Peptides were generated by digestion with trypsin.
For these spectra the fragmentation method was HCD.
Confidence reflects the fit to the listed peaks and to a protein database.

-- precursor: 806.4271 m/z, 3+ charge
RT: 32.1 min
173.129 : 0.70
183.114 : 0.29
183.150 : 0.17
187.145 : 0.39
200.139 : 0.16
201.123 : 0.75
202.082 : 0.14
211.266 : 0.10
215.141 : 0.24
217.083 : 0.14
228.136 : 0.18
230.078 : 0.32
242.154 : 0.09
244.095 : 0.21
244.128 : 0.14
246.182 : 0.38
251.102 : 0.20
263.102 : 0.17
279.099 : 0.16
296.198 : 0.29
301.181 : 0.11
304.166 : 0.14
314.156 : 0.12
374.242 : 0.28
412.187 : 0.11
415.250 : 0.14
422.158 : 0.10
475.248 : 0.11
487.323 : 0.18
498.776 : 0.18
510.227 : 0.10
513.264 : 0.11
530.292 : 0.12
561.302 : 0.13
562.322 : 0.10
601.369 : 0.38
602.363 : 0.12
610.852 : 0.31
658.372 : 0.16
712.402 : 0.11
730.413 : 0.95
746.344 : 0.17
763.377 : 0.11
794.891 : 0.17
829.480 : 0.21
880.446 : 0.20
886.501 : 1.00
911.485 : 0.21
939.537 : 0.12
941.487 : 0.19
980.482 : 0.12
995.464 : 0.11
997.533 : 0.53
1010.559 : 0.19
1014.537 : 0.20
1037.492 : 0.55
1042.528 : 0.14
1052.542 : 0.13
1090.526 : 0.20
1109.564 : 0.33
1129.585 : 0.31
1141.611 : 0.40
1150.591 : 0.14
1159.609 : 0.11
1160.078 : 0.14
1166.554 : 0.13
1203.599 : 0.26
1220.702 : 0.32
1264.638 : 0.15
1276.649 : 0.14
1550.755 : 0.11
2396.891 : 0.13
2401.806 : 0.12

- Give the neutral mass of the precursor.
  The expression (m/z − 1.00728) × 3 evaluates to 2416.259 Da.

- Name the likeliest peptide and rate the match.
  {"VTLTDKPLGTDFDQGVENLQVK": "99%"}

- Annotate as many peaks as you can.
  y2 (246.182) | y3 (374.242) | y4 (487.323) | y5 (601.369) | y6 (730.413) | y7 (829.480) | y8 (886.501) | y10 (1129.585) | y11 (1276.649) | y16^2+ (880.446) | y19^2+ (1052.542) | y21^2+ (1159.609) | b2 (201.123) | b4 (415.250) | b5 (530.292) | b6 (658.372) | b11 (1141.611) | b15^2+ (794.891) | y6-H2O (712.402) | y9-NH3 (997.533) | y9-H2O^2+ (498.776) | y21-H2O^2+ (1150.591) | b2-H2O (183.114) | b3-H2O (296.198) | a2 (173.129) | int(TL-CO) (187.145) | int(NL-CO) (200.139) | int(TL) (215.141) | int(TD) (217.083) | int(NL) (228.136) | int(DQ) (244.095) | int(DK) (244.128) | int(DF) (263.102)

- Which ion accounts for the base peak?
  The peak at m/z 886.501 comes from y8, that is, the last 8 residues (GVENLQVK), charge 1+.

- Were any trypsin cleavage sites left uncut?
  The peptide contains none.

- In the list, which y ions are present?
  y2, y3, y4, y5, y6, y7, y8, y10, y11, y16, y19 and y21.

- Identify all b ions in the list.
  b2, b4, b5, b6, b11 and b15.